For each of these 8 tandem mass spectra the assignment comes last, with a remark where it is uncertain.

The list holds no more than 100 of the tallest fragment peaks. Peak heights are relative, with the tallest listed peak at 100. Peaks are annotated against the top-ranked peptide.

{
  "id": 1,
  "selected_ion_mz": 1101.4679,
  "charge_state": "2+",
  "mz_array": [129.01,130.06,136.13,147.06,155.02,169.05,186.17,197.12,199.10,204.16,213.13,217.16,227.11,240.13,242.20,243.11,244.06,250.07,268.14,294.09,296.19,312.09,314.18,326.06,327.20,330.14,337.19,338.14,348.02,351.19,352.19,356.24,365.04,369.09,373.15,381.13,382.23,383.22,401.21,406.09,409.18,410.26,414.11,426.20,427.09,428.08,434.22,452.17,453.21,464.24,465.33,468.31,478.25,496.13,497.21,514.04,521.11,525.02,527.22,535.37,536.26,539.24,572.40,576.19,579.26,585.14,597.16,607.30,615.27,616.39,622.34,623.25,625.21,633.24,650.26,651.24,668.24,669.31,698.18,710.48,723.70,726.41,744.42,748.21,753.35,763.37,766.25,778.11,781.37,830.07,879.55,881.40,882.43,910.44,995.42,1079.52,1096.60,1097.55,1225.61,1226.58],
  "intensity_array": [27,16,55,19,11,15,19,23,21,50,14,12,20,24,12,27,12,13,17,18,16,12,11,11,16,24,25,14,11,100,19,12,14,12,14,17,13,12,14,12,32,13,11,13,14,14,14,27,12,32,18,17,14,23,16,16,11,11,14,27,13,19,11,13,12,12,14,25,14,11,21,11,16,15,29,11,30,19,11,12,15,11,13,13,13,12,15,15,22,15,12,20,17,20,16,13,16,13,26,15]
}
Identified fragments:
* 147.06 = y1
* 155.02 = b2-H3PO4
* 204.16 = y2
* 268.14 = b3-H3PO4
* 351.19 = y3
* 352.19 = y3+i
* 464.24 = y4
* 535.37 = y5
* 622.34 = y6
* 623.25 = y6+i
* 766.25 = b7-H3PO4
* 881.40 = y9
* 995.42 = y10
* 1079.52 = y11-NH3
* 1096.60 = y11
* 1097.55 = y11+i
* 1225.61 = y12
* 1226.58 = y12+i
Candidate sequences:
#1 AT[+79.9663]LSDS[+79.9663]EIETNSATSAIFGK, probability 55%
#2 ATLS[+79.9663]DS[+79.9663]EIETNSATSAIFGK, probability 30%
#3 AT[+79.9663]LS[+79.9663]DSEIETNSATSAIFGK, probability 10%

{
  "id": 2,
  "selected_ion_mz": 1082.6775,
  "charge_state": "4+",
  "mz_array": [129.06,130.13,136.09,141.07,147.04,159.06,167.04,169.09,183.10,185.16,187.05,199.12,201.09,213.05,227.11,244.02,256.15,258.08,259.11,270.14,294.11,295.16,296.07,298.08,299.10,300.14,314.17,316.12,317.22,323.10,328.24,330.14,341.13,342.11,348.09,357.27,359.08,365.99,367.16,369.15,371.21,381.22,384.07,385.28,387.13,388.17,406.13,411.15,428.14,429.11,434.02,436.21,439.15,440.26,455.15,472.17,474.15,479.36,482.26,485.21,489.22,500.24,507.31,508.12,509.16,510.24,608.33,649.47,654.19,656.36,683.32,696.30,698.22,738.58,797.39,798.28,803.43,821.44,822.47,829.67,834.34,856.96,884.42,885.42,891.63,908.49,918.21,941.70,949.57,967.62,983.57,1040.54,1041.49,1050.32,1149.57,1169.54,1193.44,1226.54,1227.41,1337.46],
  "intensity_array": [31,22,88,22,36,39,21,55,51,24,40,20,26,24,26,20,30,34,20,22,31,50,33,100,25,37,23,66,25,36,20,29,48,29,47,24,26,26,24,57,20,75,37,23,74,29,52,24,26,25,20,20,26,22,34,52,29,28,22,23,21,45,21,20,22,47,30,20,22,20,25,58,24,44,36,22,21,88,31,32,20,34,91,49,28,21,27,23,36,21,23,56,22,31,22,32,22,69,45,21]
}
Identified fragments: -
Candidate sequences: no peptide assigned

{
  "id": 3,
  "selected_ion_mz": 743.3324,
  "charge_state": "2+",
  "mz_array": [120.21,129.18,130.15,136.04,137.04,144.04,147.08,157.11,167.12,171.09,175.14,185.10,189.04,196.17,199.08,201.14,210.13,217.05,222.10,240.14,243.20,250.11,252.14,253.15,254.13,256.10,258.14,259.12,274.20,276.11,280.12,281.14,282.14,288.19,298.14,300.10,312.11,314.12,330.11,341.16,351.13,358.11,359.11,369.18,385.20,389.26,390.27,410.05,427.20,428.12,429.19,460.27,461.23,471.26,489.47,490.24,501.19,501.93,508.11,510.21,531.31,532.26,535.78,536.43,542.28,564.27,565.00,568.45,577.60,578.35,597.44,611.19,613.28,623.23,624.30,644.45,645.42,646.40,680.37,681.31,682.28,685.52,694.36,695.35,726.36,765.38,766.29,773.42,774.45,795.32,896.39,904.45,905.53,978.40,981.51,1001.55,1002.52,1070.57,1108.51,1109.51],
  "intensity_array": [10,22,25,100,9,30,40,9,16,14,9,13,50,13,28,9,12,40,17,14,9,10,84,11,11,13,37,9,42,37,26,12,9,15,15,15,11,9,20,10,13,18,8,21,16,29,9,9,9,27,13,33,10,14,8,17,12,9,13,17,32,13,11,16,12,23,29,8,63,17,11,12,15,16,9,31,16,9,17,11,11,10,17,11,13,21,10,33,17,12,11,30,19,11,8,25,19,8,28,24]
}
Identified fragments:
* 147.08 = y1
* 189.04 = a2
* 199.08 = b2-H2O
* 217.05 = b2
* 258.14 = y2-H2O
* 276.11 = y2
* 300.10 = b3-H2O
* 389.26 = y3
* 390.27 = y3+i
* 460.27 = y4
* 461.23 = y4+i
* 531.31 = y5
* 532.26 = y5+i
* 644.45 = y6
* 645.42 = y6+i
* 694.36 = precursor-H3PO4^2
* 773.42 = y7
* 774.45 = y7+i
* 904.45 = y8
* 905.53 = y8+i
* 1001.55 = y9
* 1002.52 = y9+i
* 1070.57 = y10-H3PO4
Candidate sequences:
#1 DTTS[+79.9663]PMELAALEK, probability 98%

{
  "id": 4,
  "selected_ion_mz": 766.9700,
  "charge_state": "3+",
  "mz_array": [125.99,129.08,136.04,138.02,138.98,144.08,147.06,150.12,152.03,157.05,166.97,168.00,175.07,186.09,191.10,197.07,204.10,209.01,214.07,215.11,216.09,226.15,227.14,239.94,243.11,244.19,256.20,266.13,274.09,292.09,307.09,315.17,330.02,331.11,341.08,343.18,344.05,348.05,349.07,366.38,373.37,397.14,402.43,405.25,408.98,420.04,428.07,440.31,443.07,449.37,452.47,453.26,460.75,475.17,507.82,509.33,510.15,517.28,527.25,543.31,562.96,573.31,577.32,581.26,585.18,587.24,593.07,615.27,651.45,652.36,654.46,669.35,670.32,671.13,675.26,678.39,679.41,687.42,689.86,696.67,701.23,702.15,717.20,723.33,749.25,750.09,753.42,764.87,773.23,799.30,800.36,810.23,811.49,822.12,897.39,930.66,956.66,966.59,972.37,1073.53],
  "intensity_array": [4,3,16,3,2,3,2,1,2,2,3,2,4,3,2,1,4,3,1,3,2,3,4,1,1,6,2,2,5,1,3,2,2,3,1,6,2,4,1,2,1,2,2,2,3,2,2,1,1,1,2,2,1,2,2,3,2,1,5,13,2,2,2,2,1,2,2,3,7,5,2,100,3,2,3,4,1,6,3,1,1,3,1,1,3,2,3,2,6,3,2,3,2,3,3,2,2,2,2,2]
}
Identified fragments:
* 129.08 = y1-H2O
* 147.06 = y1
* 226.15 = y2-H2O
* 244.19 = y2
* 343.18 = b3
* 509.33 = b5-H2O
* 678.39 = y6
* 679.41 = y6+i
* 753.42 = b7
* 897.39 = b9
Candidate sequences:
#1 ERGPSPEGSS[+79.9663]SSESS[+79.9663]PEHAPK, probability 15%
#2 ERGPSPEGSSS[+79.9663]SESS[+79.9663]PEHAPK, probability 15%
#3 ERGPSPEGSSSS[+79.9663]ESS[+79.9663]PEHAPK, probability 10%
#4 ERGPSPEGSS[+79.9663]SS[+79.9663]ESSPEHAPK, probability 10%
#5 another sequence or form, probability 50%

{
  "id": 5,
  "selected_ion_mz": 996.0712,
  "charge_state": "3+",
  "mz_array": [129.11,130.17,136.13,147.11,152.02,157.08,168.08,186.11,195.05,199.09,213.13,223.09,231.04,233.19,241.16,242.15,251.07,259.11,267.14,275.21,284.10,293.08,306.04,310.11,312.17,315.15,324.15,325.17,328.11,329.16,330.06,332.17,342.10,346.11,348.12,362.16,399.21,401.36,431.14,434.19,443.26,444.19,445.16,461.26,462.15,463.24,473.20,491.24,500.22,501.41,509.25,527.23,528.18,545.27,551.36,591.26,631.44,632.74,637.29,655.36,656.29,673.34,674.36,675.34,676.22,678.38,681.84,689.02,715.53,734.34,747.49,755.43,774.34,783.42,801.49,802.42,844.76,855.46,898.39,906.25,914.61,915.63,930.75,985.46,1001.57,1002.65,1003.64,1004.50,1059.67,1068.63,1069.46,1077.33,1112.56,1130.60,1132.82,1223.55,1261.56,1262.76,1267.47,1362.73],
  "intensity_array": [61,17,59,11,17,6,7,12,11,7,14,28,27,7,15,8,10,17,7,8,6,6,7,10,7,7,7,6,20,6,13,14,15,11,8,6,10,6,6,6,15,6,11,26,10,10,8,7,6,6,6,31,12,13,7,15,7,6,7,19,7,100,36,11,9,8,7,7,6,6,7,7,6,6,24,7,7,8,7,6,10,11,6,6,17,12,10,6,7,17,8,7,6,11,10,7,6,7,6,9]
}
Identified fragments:
* 129.11 = y1-H2O
* 136.13 = imm(Y)
* 147.11 = y1
* 231.04 = a2 or y4^2
* 241.16 = b2-H2O
* 259.11 = b2
* 275.21 = y2
* 328.11 = b3-H2O
* 332.17 = y3
* 346.11 = b3
* 401.36 = y7^2
* 443.26 = y4-H2O
* 461.26 = y4
* 462.15 = y4+i
* 509.25 = b4
* 591.26 = y15^3
* 655.36 = y6-H2O
* 673.34 = y6
* 674.36 = y6+i
* 681.84 = y12^2
* 783.42 = y7-H2O
* 801.49 = y7
* 802.42 = y7+i
* 914.61 = y8
* 1001.57 = y9
* 1002.65 = y9+i
* 1112.56 = y10-H2O
* 1130.60 = y10
* 1261.56 = y11
* 1362.73 = y12
Candidate sequences:
#1 EESYES[+79.9663]SGEHES[+79.9663]LTMESLKPDEGKK, probability 35%
#2 EESYESS[+79.9663]GEHES[+79.9663]LTMESLKPDEGKK, probability 30%
#3 EESYES[+79.9663]S[+79.9663]GEHESLTMESLKPDEGKK, probability 30%

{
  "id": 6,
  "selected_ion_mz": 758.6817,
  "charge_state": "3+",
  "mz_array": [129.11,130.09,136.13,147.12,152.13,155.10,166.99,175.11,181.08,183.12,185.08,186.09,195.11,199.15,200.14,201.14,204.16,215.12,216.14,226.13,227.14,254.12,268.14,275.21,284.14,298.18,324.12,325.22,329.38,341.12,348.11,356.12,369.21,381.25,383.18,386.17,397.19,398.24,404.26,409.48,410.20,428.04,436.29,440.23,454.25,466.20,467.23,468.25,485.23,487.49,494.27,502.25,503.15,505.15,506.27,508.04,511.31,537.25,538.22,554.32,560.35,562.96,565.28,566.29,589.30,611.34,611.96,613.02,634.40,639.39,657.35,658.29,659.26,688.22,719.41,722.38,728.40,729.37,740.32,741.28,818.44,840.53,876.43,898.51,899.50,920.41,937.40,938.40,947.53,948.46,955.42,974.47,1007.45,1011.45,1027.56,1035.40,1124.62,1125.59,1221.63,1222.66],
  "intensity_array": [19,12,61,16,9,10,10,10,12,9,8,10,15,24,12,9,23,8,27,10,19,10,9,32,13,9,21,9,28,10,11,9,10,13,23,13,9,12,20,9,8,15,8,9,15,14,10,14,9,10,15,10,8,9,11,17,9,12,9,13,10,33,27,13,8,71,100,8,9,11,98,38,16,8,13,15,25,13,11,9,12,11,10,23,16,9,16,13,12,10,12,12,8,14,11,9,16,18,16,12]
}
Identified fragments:
* 129.11 = y1-H2O
* 147.12 = y1
* 186.09 = y2-H2O
* 204.16 = y2
* 216.14 = b2
* 275.21 = y3
* 329.38 = y7^2
* 369.21 = b5-H2O
* 404.26 = y4
* 502.25 = b6
* 560.35 = y6
* 562.96 = y12^2
* 589.30 = b7
* 611.34 = y13^2
* 639.39 = y7-H2O
* 657.35 = y7
* 658.29 = y7+i
* 688.22 = b8
* 728.40 = y8
* 729.37 = y8+i
* 898.51 = y10
* 899.50 = y10+i
* 955.42 = b11-H3PO4
* 1027.56 = y11
* 1035.40 = b11-H2O
* 1124.62 = y12
* 1221.63 = y13
* 1222.66 = y13+i
Candidate sequences:
#1 SQGGGDSVS[+79.9663]PTPPEGLAPGVEAGK, probability 85%
#2 SQGGGDSVSPT[+79.9663]PPEGLAPGVEAGK, probability 10%

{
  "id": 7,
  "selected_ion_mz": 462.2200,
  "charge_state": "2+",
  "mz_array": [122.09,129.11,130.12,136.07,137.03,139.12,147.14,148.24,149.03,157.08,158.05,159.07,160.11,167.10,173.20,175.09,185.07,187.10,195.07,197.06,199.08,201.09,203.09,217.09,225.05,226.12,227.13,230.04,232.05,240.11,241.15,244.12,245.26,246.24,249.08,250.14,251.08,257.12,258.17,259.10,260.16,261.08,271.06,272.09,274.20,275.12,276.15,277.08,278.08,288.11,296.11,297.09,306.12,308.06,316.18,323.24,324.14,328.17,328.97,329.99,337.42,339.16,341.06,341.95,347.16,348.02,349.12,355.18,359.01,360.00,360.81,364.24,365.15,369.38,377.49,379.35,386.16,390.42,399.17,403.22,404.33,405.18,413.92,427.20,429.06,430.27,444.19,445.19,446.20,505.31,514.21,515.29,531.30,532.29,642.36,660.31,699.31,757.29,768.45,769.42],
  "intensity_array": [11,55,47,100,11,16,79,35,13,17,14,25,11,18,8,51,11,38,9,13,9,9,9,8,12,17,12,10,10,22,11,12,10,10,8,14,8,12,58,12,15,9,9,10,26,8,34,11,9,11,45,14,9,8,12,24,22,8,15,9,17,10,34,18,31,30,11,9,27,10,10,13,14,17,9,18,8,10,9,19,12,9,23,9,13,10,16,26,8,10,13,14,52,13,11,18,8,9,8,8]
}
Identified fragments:
* 129.11 = y1-H2O
* 147.14 = y1
* 197.06 = b2-H3PO4
* 276.15 = y2
* 347.16 = y3
* 364.24 = a3
* 444.19 = y4
* 531.30 = y5
* 532.29 = y5+i
Candidate sequences:
#1 LT[+79.9663]PSPAEK picked at isotope +1, probability 65%
#2 LTPS[+79.9663]PAEK picked at isotope +1, probability 35%

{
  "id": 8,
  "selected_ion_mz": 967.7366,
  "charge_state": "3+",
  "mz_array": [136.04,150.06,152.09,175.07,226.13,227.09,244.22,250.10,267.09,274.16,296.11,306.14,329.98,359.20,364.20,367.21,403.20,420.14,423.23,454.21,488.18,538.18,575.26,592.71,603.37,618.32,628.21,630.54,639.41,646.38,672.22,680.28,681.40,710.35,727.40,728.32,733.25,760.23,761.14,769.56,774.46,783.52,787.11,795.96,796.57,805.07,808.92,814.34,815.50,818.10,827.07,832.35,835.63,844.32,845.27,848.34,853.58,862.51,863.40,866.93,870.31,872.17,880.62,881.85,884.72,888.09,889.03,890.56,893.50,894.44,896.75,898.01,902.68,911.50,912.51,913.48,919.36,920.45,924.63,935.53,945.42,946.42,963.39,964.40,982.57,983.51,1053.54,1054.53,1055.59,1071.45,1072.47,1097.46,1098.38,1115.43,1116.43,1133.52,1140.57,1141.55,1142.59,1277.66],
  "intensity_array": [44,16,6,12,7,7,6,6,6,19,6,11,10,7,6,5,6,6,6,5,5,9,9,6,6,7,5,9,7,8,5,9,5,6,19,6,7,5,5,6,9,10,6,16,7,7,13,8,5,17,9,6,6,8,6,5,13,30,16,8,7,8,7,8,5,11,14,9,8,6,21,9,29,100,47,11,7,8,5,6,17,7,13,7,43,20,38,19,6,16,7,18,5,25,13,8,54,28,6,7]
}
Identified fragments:
* 175.07 = y1
* 226.13 = b2-H2O
* 227.09 = b2-NH3
* 244.22 = b2
* 274.16 = y2
* 359.20 = b3
* 364.20 = y6^2
* 403.20 = y3
* 488.18 = b4
* 575.26 = b5
* 618.32 = a6
* 646.38 = b6
* 710.35 = y6-NH3
* 727.40 = y6
* 728.32 = y6+i
* 733.25 = b7
* 795.96 = y15^2
* 814.34 = y7
* 815.50 = y7+i
* 832.35 = b15-H3PO4^2
* 893.50 = y8-H2O
* 911.50 = y8
* 912.51 = y8+i
* 945.42 = b9-H2O
* 963.39 = b9
* 964.40 = b9+i
* 982.57 = y9
* 983.51 = y9+i
* 1053.54 = y10
* 1054.53 = y10+i
* 1140.57 = y11
* 1141.55 = y11+i
* 1277.66 = y12
Candidate sequences:
#1 SRDESASETS[+79.9663]T[+79.9663]PSEHSAAPSPQVEVR, probability 55%
#2 SRDESASETST[+79.9663]PS[+79.9663]EHSAAPSPQVEVR, probability 20%
#3 SRDESASETS[+79.9663]TPS[+79.9663]EHSAAPSPQVEVR, probability 15%

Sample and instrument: Sample source (organism): Mus musculus. The instrument was Orbitrap Fusion Lumos. The fragment scans are low resolution (about ±0.5 m/z).